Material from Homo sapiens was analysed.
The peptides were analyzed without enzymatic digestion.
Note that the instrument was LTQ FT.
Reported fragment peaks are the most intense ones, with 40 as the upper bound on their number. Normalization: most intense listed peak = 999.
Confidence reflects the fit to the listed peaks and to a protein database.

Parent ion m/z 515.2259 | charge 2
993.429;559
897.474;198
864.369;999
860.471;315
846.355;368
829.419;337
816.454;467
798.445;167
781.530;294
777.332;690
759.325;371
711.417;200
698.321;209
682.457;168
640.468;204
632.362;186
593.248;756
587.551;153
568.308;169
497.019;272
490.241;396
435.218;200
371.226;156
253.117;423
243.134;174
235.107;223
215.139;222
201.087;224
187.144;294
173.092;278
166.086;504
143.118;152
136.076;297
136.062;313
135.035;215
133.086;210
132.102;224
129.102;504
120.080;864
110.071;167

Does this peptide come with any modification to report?
No, none.

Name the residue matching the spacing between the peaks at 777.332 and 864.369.
Peak-to-peak difference 87.037; matches serine (S), residue mass 87.032.

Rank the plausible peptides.
  RAFDCPSSF	near certain, 99%

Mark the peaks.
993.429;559 none
897.474;198 none
864.369;999 b8
860.471;315 none
846.355;368 b8-H2O
829.419;337 none
816.454;467 none
798.445;167 none
781.530;294 none
777.332;690 b7
759.325;371 b7-H2O
711.417;200 none
698.321;209 none
682.457;168 none
640.468;204 none
632.362;186 none
593.248;756 b5
587.551;153 none
568.308;169 none
497.019;272 none
490.241;396 b4
435.218;200 none
371.226;156 none
253.117;423 y2
243.134;174 none
235.107;223 y2-H2O
215.139;222 none
201.087;224 none
187.144;294 none
173.092;278 none
166.086;504 y1
143.118;152 none
136.076;297 none
136.062;313 none
135.035;215 none
133.086;210 none
132.102;224 none
129.102;504 none
120.080;864 F immonium
110.071;167 none

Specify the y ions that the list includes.
y1 and y2.